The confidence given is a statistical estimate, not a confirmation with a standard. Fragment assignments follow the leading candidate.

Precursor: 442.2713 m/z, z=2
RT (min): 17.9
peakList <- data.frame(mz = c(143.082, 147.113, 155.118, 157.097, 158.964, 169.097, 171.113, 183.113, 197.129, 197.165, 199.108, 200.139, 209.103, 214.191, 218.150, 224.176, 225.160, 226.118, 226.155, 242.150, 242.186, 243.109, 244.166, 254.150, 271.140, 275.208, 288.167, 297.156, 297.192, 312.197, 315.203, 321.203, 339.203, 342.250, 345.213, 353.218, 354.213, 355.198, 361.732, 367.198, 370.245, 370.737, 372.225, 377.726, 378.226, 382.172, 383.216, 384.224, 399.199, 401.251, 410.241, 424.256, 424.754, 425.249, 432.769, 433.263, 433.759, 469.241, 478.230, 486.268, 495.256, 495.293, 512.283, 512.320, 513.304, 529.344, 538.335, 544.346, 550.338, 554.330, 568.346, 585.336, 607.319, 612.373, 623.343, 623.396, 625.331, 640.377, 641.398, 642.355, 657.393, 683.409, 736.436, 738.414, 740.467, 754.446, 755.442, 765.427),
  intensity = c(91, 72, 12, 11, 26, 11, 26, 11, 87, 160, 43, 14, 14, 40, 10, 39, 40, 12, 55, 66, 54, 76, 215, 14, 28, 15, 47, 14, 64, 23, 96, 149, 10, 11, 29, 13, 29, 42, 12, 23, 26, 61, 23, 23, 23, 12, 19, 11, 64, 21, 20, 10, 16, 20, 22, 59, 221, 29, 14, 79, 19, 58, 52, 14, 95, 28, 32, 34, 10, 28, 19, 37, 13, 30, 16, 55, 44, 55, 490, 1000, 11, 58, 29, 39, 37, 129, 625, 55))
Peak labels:
y6 642.355
y7 755.442
precursor-NH3^2+ 433.759
y2 244.166
y4 486.268
internal NQ 243.109
y1 147.113
internal GVNQ 399.199
precursor-H2O^2+ 433.263
b5-NH3 495.293
y2-H2O 226.155
b6 640.377
b2 242.186
y6-NH3 625.331
y3-NH3 355.198
a2 214.191
b2-NH3 225.160
y7-NH3 738.414
b2-H2O 224.176
y5 585.336
y4-NH3 469.241
y3-H2O 354.213
internal GVN 271.140
internal IG 171.113
y7^2+ 378.226
y3 372.225
b5 512.320
internal QP 226.118
internal IGVN 384.224
internal GV 157.097
What it could be:
1. KIGVNQPK	99%
Mods: none
Chemical formula: C39H70N12O11
Monoisotopic mass: 882.5287 Da
Precursor error: -0.7 ppm
Share of listed intensity explained: 55%
Bonds covered: 7 of 7
Order taken from the database: none

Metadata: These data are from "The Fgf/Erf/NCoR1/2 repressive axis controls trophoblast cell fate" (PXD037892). This one is from Mus musculus. Conditions of this sample: strain: TSGFP trophoblast stem cell line; material: trophoblast stem cells; genotype: Tbl1x-3xFlag overexpression; treatment: PD0325901; dose: 3 µM; extract: anti-FLAG co-immunoprecipitation of nuclear extract, on-bead digest; method: Orbitrap Fusion Lumos. Digest: trypsin. Fragmented by HCD.